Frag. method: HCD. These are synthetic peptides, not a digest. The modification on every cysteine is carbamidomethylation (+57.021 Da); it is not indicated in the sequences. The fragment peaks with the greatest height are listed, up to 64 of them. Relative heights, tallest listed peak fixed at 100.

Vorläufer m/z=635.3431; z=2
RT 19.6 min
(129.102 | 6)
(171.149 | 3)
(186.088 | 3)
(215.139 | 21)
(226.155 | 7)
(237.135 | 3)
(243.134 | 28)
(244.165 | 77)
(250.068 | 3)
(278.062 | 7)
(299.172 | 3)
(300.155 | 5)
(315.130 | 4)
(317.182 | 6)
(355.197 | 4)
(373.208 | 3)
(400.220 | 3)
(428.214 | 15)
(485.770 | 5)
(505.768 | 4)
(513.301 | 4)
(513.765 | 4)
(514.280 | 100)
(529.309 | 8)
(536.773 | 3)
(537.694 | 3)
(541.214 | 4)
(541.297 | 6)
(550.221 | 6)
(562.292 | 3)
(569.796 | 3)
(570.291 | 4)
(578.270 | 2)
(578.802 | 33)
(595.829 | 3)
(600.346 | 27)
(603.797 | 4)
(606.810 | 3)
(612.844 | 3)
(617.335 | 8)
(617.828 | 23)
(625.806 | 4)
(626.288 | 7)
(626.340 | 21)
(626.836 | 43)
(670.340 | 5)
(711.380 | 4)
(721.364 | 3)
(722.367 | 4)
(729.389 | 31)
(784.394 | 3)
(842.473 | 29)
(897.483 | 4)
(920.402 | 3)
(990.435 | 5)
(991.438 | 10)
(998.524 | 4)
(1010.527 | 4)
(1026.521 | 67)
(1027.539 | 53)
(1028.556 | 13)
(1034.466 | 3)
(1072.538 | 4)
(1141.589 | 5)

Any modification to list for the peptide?
No, there is none to report.

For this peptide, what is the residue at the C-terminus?
Lysine, written K.

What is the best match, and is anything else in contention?
LEGQLEAREPK
Estimated probability: 0.99

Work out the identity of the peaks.
y(9)²⁺ (514.280) | y(2) (244.165) | b(9) (1026.521) | parent-NH3²⁺ (626.836) | y(10)²⁺ (578.802) | y(6) (729.389) | y(7) (842.473) | b(2) (243.134) | y(5) (600.346) | parent-H2O²⁺ (626.340) | a(2) (215.139) | b(4) (428.214) | y(4) (529.309) | y(2)-H2O (226.155) | b(5) (541.297) | y(1)-H2O (129.102) | b(3) (300.155) | y(8)²⁺ (485.770) | b(6) (670.340) | y(9)-NH3 (1010.527) | a(5) (513.301) | int(EGQ) (315.130) | b(8) (897.483) | y(3)-H2O (355.197) | y(9)-NH3²⁺ (505.768) | y(10)-NH3²⁺ (570.291) | b(9)²⁺ (513.765) | a(9) (998.524) | y(6)-H2O (711.380) | y(3) (373.208) | b(10)²⁺ (562.292) | a(4) (400.220) | int(GQL) (299.172) | y(10)-H2O²⁺ (569.796) | int(GQ) (186.088)

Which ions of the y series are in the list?
y2, y3, y4, y5, y6, y7, y8, y9 and y10.